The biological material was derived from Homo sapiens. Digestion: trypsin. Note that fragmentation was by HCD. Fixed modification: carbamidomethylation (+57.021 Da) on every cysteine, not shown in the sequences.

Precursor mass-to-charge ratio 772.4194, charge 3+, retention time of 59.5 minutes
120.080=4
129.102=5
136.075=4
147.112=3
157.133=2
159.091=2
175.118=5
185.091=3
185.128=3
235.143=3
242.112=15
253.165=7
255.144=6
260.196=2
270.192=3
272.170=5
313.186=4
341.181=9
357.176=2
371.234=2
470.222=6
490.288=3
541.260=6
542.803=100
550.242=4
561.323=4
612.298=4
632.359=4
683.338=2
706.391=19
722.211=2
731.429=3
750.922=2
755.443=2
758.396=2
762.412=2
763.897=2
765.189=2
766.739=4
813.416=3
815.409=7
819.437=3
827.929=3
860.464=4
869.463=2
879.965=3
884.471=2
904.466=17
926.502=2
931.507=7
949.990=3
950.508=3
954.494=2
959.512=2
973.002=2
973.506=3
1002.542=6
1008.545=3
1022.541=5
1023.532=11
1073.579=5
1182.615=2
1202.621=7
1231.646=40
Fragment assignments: y9(2+) at 542.803, b10 at 1231.646, y12(2+) at 706.391, b7 at 904.466, y17(2+) at 1023.532, b2-NH3 at 253.165, y7 at 815.409, y2-NH3 at 255.144, y2 at 272.170, y1 at 175.118, b17(2+) at 1022.541, prec-NH3(3+) at 766.739, imm. F at 120.080, b16(2+) 13C at 973.506, b15(2+) at 879.965, y16(2+) at 949.990, b2 at 270.192, y14(2+) at 827.929, b16(2+) at 973.002, internal LQD at 357.176, imm. W at 159.091, y8-NH3 at 954.494, b12(2+) at 750.922, y10-NH3 at 1182.615, y13(2+) at 763.897, y15(2+) at 884.471, y3 at 371.234, y6 at 758.396
Sequence: IRFMLQDVLDLRGSNWVPR
Certainty: high
Mods: none; Molecular formula: C104H167N31O27S; Matched intensity: 65%; Backbone bonds with an ion: 13 of 18; Species: Homo sapiens; Precursor neutral mass: 2314.236 Da